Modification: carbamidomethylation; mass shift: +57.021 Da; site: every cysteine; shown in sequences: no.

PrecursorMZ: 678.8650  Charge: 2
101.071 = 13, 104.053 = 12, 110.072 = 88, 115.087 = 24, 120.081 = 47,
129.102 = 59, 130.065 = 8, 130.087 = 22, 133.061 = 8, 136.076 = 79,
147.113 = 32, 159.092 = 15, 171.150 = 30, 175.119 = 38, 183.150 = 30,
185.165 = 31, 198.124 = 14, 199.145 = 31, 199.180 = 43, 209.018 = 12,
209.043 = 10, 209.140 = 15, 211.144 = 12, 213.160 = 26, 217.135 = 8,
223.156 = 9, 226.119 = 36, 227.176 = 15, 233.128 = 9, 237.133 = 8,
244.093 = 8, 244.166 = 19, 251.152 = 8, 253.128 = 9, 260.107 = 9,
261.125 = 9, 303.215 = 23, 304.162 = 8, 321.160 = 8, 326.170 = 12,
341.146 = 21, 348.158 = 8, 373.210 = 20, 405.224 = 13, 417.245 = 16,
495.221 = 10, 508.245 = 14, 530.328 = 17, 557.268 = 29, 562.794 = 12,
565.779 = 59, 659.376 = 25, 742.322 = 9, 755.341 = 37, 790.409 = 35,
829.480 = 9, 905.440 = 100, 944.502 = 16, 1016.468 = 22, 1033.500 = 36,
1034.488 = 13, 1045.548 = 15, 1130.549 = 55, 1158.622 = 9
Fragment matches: 905.440 y7; 565.779 y9(2+); 1130.549 y9; 199.180 a2; 175.119 y1; 1033.500 y8; 790.409 y6; 557.268 y9-NH3(2+); 659.376 y5; 1016.468 y8-NH3; 341.146 int PQD; 530.328 y4; 417.245 y3; 227.176 b2; 508.245 y8-H2O(2+); 101.071 immonium Q; 104.053 immonium M; 304.162 y2
Proposed sequence: LLPQDMEIIER, very high, 99%
PTMs: none
Elemental formula: C59H101N15O19S
Bonds covered: 9 of 10
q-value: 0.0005

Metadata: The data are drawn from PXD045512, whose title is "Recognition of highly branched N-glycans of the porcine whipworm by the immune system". Sample: Trichuris suis. The study characterises N-glycans of the porcine whipworm Trichuris suis and tests their recognition by lectins, C-reactive protein and infected pig sera using a natural glycan microarray. The deposited LC-MS/MS run is a proteomic identification of a selected SDS-PAGE gel band from worm material. The proteins were cleaved with trypsin. Spectra from Q Exactive.